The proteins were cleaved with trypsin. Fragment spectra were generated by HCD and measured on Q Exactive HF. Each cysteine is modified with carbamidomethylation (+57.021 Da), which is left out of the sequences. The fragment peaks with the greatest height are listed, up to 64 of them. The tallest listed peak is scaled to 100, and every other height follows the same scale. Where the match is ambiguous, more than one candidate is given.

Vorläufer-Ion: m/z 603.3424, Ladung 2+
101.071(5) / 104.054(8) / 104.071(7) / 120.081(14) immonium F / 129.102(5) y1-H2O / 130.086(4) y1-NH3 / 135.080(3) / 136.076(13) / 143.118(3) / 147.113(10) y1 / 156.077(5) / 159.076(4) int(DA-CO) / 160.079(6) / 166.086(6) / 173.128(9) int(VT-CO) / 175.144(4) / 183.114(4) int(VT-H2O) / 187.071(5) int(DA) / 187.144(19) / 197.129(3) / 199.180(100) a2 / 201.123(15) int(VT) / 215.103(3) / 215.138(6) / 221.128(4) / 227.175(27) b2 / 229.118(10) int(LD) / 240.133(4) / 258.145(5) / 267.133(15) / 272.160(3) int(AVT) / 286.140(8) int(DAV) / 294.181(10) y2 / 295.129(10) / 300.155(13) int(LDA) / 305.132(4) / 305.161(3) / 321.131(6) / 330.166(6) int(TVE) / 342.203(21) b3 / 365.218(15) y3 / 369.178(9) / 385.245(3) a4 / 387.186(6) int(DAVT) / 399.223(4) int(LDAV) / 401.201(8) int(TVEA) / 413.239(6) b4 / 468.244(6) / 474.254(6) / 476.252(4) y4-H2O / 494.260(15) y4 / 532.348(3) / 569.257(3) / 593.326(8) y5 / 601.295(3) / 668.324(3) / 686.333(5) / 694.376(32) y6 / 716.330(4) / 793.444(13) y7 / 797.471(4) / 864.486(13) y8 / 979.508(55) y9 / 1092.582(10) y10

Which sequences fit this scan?
#1 LLDAVTVEAFK [near certain]

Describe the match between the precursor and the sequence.
Expected m/z 603.3424; deviation -0.1 ppm.

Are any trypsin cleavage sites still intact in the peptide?
No, none.